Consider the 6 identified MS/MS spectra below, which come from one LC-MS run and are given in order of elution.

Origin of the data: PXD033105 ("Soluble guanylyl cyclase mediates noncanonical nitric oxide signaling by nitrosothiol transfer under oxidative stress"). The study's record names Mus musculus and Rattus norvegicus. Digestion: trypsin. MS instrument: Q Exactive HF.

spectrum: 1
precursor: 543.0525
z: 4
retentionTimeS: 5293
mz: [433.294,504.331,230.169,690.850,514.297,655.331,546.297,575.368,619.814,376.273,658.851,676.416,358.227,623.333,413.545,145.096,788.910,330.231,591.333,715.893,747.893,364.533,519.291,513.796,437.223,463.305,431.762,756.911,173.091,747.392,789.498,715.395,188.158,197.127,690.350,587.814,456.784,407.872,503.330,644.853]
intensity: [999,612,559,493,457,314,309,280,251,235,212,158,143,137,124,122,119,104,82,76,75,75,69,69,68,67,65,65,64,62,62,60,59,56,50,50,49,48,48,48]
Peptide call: [TMT6plex]-QM[Oxidation]K[TMT6plex]NDM[Oxidation]AALTAAGK[TMT6plex], probability 0.99
Explained peaks: 376.273 is y1; 433.294 is y2; 504.331 is y3; 575.368 is y4; 676.416 is y5; 789.498 is y6; 358.227 is b1; 431.762 is b3++; 546.297 is b5++; 619.814 is b6++; 655.331 is b7++; 690.850 is b8++; 747.392 is b9++; 788.910 is b10-H2O++; 330.231 is a1; 145.096 is int. TA-CO; 173.091 is int. TA; 230.169 is cleaved tag; 747.893 is b9++ M+1

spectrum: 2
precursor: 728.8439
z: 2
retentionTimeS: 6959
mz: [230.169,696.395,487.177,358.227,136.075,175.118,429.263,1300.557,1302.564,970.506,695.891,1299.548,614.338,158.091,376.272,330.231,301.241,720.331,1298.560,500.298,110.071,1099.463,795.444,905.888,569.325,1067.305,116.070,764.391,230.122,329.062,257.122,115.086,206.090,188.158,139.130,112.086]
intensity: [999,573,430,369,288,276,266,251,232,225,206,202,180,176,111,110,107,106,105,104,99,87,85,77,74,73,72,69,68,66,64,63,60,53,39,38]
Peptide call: [TMT6plex]-QAANLQDC[Methylthio]YR, probability 0.99
Explained peaks: 175.118 is y1; 487.177 is y3; 1099.463 is y9; 358.227 is b1; 429.263 is b2; 500.298 is b3; 614.338 is b4; 970.506 is b7; 158.091 is y1-NH3; 330.231 is a1; 720.331 is parent-NH3++; 257.122 is int. AAN; 112.086 is imm. R-NH3; 136.075 is imm. Y; 230.169 is cleaved tag

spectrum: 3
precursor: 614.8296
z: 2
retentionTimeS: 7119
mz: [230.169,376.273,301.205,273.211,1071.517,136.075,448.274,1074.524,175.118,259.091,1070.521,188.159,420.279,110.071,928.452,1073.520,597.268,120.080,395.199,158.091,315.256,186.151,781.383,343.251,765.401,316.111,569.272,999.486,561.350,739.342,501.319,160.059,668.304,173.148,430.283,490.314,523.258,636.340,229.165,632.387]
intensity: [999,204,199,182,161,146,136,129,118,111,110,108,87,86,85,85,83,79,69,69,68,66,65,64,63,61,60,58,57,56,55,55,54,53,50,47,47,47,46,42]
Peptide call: [TMT6plex]-AFC[Methylthio]AANK[TMT6plex], probability 0.99
Explained peaks: 376.273 is y1; 490.314 is y2; 561.350 is y3; 632.387 is y4; 781.383 is y5; 928.452 is y6; 301.205 is b1; 448.274 is b2; 597.268 is b3; 668.304 is b4; 739.342 is b5; 273.211 is a1; 420.279 is a2; 569.272 is a3; 120.080 is imm. F; 230.169 is cleaved tag

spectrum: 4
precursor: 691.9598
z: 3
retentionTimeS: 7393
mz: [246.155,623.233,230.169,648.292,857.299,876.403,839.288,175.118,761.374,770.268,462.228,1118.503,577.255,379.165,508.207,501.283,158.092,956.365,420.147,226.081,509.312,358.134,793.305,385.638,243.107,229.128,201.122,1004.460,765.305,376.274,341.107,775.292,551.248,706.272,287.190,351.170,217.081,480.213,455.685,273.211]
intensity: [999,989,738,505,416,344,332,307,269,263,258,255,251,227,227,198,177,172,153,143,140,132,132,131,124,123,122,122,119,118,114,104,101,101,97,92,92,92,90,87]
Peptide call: [TMT6plex]-C[Methylthio]EDM[Oxidation]SVNQDLADTDAR, probability 0.99
Explained peaks: 175.118 is y1; 246.155 is y2; 462.228 is y4; 577.255 is y5; 648.292 is y6; 761.374 is y7; 876.403 is y8; 1004.460 is y9; 1118.503 is y10; 379.165 is b1; 508.207 is b2; 623.233 is b3; 770.268 is b4; 857.299 is b5; 956.365 is b6; 158.092 is y1-NH3; 229.128 is y2-NH3; 706.272 is b4-CH4SO; 793.305 is b5-CH4SO; 839.288 is b5-H2O; 351.170 is a1; 480.213 is a2; 217.081 is int. DT; 243.107 is int. NQ; 358.134 is int. NQD; 230.169 is cleaved tag

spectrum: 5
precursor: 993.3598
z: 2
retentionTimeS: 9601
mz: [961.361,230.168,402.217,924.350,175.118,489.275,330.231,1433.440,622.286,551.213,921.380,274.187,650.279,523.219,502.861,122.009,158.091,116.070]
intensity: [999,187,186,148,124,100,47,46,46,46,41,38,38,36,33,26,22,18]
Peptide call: [TMT6plex]-GDC[Methylthio]VEC[Methylthio]M[Oxidation]AC[Methylthio]SDNTVR, probability 0.90
Explained peaks: 175.118 is y1; 274.187 is y2; 489.275 is y4; 402.217 is b2; 551.213 is b3; 650.279 is b4; 158.091 is y1-NH3; 1433.440 is b11-CH4SO; 523.219 is a3; 622.286 is a4; 961.361 is parent-CH4SO++; 230.168 is cleaved tag

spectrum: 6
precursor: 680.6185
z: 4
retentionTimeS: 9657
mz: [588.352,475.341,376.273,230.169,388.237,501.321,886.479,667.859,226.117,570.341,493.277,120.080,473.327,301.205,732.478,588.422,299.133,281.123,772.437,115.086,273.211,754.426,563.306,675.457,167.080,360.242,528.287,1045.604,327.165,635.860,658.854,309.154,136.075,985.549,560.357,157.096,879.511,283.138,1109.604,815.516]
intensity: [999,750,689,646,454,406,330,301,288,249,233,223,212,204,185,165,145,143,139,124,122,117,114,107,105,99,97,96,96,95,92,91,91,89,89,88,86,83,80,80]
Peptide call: [TMT6plex]-ASISPSNVSALEPQTEM[Oxidation]GSIVK[TMT6plex], probability 0.99
Explained peaks: 376.273 is y1; 475.341 is y2; 588.422 is y3; 675.457 is y4; 732.478 is y5; 879.511 is y6; 1109.604 is y8; 667.859 is y10++; 301.205 is b1; 388.237 is b2; 501.321 is b3; 588.352 is b4; 772.437 is b6; 886.479 is b7; 985.549 is b8; 815.516 is y6-CH4SO; 1045.604 is y8-CH4SO; 635.860 is y10-CH4SO++; 658.854 is y10-H2O++; 570.341 is b4-H2O; 754.426 is b6-H2O; 273.211 is a1; 360.242 is a2; 473.327 is a3; 560.357 is a4; 226.117 is int. PQ; 281.123 is int. PSN-H2O; 299.133 is int. PSN; 309.154 is int. PQT-H2O; 327.165 is int. PQT; 230.169 is cleaved tag